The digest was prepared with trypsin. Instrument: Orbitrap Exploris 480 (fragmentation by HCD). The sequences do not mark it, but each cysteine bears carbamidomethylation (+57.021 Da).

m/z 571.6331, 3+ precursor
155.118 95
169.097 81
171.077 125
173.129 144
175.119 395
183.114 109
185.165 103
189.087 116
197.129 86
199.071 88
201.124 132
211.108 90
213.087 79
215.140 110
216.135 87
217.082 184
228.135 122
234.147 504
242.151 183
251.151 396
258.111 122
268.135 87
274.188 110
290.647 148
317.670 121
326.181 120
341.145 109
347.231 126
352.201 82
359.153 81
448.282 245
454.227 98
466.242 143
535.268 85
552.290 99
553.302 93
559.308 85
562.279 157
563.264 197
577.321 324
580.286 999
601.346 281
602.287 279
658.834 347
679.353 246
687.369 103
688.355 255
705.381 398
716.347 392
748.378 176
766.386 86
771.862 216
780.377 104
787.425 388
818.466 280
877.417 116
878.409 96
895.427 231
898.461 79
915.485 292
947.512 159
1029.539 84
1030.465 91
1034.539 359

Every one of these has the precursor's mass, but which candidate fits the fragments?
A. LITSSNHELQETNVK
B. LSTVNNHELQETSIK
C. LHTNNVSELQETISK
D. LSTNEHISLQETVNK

The answer is C, LHTNNVSELQETISK. Counting the matched b and y ions gives 0 for A, 9 for B, 16 for C and 1 for D.

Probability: 99%
Marked peaks:
173.129,internal IS-CO
183.114,internal IS-H2O
189.087,internal SE-CO
197.129,internal TI-H2O
199.071,internal SE-H2O
201.124,internal IS
215.140,internal TI
216.135,y2-H2O
217.082,internal SE
234.147,y2
242.151,internal LQ
251.151,b2
258.111,internal QE
290.647,b5 2+
347.231,y3
352.201,b3
448.282,y4
466.242,b4
552.290,a5
559.308,y5-H2O
562.279,b5-H2O
563.264,b5-NH3
577.321,y5
580.286,b5
679.353,b6
687.369,y6-H2O
688.355,y6-NH3
705.381,y6
748.378,b7-H2O
766.386,b7
818.466,y7
877.417,b8-H2O
878.409,b8-NH3
895.427,b8
947.512,y8
1034.539,y9